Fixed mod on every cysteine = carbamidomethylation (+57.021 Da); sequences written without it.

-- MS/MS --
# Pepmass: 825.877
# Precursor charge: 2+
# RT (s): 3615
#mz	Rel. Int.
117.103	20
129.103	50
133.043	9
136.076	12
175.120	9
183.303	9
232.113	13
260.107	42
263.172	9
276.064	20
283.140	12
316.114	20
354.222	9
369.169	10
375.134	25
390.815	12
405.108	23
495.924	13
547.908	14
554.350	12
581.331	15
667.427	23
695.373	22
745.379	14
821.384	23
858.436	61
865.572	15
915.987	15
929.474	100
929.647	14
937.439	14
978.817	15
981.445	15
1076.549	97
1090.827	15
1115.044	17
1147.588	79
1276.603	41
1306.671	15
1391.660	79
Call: VCDEAFAYNSYLAK
Confidence: firm, 99%
Elemental formula: C74H107N17O24S
Theoretical neutral mass: 1649.7396 Da
Explained intensity: 65%
Bonds covered: 8 of 13
Protein's organism: Homo sapiens
Observed mass: 1649.739 Da
Order not fixed by the main ion series: V1-C2, S10-K14
Assignments: 129.103 = y_1-H2O, 133.043 = Imm-C(cam), 136.076 = Imm-Y, 232.113 = a_2, 260.107 = b_2, 276.064 = int. CD, 316.114 = int. DEA, 375.134 = b_3, 405.108 = int. CDE, 581.331 = y_5, 695.373 = y_6, 858.436 = y_7, 929.474 = y_8, 1076.549 = y_9, 1147.588 = y_10, 1391.660 = y_12

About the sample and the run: Sample organism: Homo sapiens. Experimental condition: strain: U2OS; extract: His10-SUMO-2 conjugate purification (denaturing). For digestion, trypsin was used. The fragments were produced by HCD.